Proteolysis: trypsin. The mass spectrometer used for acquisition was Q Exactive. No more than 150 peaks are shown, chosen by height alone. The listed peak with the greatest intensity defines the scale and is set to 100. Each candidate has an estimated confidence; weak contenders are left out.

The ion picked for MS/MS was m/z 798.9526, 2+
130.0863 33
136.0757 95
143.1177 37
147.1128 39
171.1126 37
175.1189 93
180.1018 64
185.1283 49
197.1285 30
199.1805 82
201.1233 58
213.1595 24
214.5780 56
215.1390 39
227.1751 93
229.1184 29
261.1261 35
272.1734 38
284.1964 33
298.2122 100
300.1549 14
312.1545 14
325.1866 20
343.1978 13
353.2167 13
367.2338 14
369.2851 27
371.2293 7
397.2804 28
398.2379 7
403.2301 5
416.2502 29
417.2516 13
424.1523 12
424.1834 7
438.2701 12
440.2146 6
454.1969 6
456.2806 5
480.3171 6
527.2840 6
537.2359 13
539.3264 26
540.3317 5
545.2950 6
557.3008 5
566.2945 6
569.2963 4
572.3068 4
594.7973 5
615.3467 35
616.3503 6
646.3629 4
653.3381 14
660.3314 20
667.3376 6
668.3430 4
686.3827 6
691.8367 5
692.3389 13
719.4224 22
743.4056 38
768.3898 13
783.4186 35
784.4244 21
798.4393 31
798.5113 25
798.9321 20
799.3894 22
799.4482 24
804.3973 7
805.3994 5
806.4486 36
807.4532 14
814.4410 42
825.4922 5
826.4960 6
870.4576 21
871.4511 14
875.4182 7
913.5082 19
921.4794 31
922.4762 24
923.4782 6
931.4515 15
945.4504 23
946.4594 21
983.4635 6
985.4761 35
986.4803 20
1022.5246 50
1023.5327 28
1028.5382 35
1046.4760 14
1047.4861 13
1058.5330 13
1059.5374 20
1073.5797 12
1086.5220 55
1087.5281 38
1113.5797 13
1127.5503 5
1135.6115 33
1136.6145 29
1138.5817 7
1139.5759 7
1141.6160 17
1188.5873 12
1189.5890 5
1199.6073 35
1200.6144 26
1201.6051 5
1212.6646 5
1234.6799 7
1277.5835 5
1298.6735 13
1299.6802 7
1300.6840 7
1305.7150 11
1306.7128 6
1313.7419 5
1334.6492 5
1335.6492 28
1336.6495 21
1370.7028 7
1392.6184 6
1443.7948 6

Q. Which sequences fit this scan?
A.
1) LALSALDVAGAPAQTAK (confidence 99%)

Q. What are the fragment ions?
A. 130.09 y1-NH3+ | 147.11 y1+ | 185.13 b2+ | 201.12 y2-NH3+ | 298.21 b3+ | 300.15 internal-ALD | 343.20 internal-ALSA | 367.23 b4-H2O+ | 438.27 b5-H2O+ | 456.28 b5+ | 615.35 y6+ | 616.35 y6+ isotope | 686.38 y7+ | 743.41 y8+ | 814.44 y9+ | 913.51 y10+ | 1028.54 y11+ | 1141.62 y12+ | 1212.66 y13+